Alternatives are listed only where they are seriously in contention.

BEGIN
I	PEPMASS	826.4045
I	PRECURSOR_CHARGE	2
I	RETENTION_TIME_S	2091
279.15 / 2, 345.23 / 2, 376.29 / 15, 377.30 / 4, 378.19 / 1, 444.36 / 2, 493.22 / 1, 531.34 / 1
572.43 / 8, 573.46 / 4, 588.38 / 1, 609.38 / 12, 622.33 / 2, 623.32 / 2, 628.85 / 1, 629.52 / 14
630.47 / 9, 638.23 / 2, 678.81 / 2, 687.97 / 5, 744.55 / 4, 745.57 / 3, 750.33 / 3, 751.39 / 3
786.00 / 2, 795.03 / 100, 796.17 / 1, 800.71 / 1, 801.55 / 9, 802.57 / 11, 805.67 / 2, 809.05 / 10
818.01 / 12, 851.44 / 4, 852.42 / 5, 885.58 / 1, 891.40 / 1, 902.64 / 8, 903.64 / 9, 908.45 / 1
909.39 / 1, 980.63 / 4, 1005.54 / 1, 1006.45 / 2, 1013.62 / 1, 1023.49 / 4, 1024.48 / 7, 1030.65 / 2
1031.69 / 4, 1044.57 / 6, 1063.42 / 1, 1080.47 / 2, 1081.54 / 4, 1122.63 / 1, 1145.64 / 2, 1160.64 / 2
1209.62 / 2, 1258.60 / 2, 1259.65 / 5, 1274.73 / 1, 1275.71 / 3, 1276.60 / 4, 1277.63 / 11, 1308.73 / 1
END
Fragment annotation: 376.29 = y1, 572.43 = y3, 629.52 = y4, 744.55 = y5, 801.55 = y6, 902.64 = y7, 1030.65 = y8, 622.33 = b5, 750.33 = b6, 851.44 = b7, 908.45 = b8, 1023.49 = b9, 1080.47 = b10, 1276.60 = b12, 1160.64 = b11-17, 1259.65 = b12-17, 377.30 = y1 iso1, 573.46 = y3 iso1
Leading candidate: DYVDEQTGDGPVK[+229.1629] - 0.99
Modified residues: a TMT 6/10/11-plex tag on K13; Formula: C68[13C]4H111N16[15N]O27; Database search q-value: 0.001; Protein: Syndetin (VPS50, Q96JG6); Residues the ladder does not order: D1-E5, P11-V12

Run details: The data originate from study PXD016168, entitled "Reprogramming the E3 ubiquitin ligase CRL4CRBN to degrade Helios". Taxonomy: Homo sapiens. The digest was prepared with trypsin. MS instrument: Orbitrap Fusion Lumos | fragmentation: CID. Expect fragment mass errors of up to 0.5 m/z.